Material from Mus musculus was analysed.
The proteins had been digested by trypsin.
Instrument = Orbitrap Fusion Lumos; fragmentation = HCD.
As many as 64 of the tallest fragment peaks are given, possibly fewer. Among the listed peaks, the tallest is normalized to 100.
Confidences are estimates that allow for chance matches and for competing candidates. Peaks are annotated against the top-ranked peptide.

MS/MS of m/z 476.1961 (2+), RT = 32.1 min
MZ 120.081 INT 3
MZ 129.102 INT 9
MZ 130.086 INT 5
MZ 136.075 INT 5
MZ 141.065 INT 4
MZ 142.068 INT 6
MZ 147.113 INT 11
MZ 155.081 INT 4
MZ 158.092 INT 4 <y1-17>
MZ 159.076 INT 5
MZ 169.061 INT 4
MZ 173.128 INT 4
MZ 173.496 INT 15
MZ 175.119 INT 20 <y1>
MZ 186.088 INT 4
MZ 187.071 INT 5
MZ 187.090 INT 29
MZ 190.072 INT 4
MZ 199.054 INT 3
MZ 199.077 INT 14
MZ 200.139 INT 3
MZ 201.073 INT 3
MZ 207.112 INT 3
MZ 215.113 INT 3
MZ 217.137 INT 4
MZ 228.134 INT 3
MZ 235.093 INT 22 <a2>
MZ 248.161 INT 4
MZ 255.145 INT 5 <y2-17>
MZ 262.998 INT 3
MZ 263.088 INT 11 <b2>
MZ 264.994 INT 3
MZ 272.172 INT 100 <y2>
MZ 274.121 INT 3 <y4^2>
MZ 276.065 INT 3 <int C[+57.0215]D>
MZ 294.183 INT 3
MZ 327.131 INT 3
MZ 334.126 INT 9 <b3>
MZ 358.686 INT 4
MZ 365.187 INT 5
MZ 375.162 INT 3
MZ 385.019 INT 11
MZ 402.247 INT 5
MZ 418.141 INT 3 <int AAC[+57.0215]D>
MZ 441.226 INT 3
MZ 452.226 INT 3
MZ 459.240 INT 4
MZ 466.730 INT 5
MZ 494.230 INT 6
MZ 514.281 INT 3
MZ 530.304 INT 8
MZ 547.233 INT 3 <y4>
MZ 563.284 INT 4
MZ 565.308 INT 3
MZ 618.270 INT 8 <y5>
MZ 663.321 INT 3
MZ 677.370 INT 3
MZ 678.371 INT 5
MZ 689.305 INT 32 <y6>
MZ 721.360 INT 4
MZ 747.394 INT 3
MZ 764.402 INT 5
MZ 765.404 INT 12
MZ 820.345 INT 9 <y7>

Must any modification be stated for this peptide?
Yes, report carbamidomethylation on C5.

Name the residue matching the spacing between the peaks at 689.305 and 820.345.
A difference of 131.040 is observed; it matches methionine (M), residue mass 131.040.

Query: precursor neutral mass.
By the relation M = (m/z − 1.00728) × 2, M is 950.378 Da.

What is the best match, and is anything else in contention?
MMAAC[+57.0215]DPR
How sure: confident